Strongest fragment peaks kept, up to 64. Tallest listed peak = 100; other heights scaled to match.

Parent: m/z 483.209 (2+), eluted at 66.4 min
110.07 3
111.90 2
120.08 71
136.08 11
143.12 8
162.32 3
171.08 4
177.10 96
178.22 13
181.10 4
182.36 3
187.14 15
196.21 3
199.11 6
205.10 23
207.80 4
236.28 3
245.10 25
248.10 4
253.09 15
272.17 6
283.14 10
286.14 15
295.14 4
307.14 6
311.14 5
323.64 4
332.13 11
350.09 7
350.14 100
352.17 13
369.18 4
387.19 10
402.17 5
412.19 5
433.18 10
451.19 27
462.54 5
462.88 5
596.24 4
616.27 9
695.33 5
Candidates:
1. GFFYTPM(+15.99)S | 99%
Chemical formula: C46H60N8O13S | Matched intensity: 81% | Bonds covered: 5 of 7 | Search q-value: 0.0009 | Protein match: Insulin-2 (Ins2, P01326) | Location: 47-54 | Precursor neutral mass: 964.403 Da | Specificity: one end was not made by the enzyme | Residues whose order the peaks leave open: G1-F2, M7-S8
Peak identities: y2 253.09 | y3 350.14 | y4 451.19 | b2 205.10 | b3 352.17 | b5 616.27 | y3-CH4SO 286.14 | y3-H2O 332.13 | y4-CH4SO 387.19 | y4-H2O 433.18 | y5-H2O 596.24 | a2 177.10 | int TP-H2O 181.10 | int TP 199.11 | int PM(+15.99) 245.10 | int FY-CO 283.14 | int FF 295.14 | int FY 311.14 | int FYT 412.19 | imm F 120.08 | imm Y 136.08

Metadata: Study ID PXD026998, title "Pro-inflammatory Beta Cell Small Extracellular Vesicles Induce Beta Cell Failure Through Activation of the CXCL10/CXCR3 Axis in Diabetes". The sample was taken from Mus musculus. Sample conditions: strain: MIN6; material: small extracellular vesicles from beta cells; treatment: pro-inflammatory cytokines. Proteins were digested with trypsin. Spectra from Orbitrap Fusion Lumos, fragmentation method HCD.